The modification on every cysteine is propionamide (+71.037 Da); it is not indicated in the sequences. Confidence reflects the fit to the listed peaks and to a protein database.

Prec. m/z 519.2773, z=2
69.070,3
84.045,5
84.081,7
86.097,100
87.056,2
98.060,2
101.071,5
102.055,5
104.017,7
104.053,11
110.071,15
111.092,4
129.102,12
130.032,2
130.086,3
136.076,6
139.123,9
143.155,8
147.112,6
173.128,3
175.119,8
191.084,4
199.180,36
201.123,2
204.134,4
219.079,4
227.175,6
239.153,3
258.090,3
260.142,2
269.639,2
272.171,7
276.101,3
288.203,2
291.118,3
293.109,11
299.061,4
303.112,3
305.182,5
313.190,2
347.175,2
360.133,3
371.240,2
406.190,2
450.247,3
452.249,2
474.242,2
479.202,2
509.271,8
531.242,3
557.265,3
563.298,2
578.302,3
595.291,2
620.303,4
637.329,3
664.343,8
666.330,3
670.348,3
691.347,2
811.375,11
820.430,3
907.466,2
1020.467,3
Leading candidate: IICQGFTGK
Confidence in the match: very strong, 99%
PTMs: only the fixed ones
Theoretical neutral mass: 1036.5376 Da
Error: +2.4 ppm
Share of listed intensity explained: 54%
Bond coverage: 7 of 8
Protein: Succinate--CoA ligase [ADP/GDP-forming] subunit alpha, mitochondrial (SUCLG1, P53597)
Location: 58-66
Organism: Homo sapiens
Precursor neutral mass: 1036.540 Da
Peak identities: y1 (147.11); y2 (204.13); y3 (305.18); y4 (452.25); y5 (509.27); y6 (637.33); y7 (811.38); y7++ (406.19); b2 (227.18); y1-H2O (129.10); y1-NH3 (130.09); y6-NH3 (620.30); a2 (199.18); CQ internal (303.11); CQG internal (360.13); immonium Q-NH3 (84.05); immonium K-NH3 (84.08); immonium L/I (86.10); immonium Q (101.07)
Further peaks fit a co-eluting peptide: HQALQAEIAGHEPR [z=3] - y1 (175.12); y2 (272.17); b4 (450.25); b5 (578.30); y5 (595.29); y6 (666.33)

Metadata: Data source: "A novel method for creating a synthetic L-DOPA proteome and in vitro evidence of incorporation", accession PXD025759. The origin of the sample is Homo sapiens. Sample conditions: strain: SH-SY5Y; material: cell lysate tryptic digest (pooled, untreated cells); treatment: none (unconverted control digest); dose: none. Cleavage enzyme: trypsin. Instrument | Q Exactive.